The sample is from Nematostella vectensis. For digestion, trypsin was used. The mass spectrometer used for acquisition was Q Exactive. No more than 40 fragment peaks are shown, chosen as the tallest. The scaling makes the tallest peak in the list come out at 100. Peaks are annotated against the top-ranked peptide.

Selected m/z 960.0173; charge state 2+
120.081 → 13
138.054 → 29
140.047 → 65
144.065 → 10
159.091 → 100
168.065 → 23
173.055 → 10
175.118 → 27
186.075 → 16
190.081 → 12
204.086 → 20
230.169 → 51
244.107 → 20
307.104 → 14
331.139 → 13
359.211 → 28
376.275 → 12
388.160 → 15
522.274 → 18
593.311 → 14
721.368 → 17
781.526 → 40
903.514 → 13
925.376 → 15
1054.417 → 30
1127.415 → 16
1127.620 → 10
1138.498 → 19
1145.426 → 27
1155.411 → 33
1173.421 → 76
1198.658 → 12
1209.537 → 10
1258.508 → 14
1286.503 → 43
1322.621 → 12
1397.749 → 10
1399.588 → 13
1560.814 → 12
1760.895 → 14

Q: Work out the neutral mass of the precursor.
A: The expression (m/z − 1.00728) × 2 evaluates to 1918.020 Da.

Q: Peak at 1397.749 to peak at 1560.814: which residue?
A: The gap equals 163.065 and corresponds to tyrosine (Y), which has a residue mass of 163.063.

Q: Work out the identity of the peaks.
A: 175.12 -> y1+ +R, 781.53 -> y7+, 1127.62 -> y10+ +C(+57.02)AD, 1198.66 -> y11+ +A, 1397.75 -> y13+ +AQ, 1560.81 -> y14+ +Y, 359.21 -> b1+ +(+229.16)-E, 522.27 -> b2+ +Y, 593.31 -> b3+ +A, 721.37 -> b4+ +Q, 1138.50 -> b8+, 1209.54 -> b9+ +A, 1322.62 -> b10+ +L, 230.17 -> tag ion

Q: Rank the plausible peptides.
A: (+229.16)-EYAQAC(+57.02)ADALPLLVR (confidence 99%)

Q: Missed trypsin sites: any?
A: Missed cleavages: none.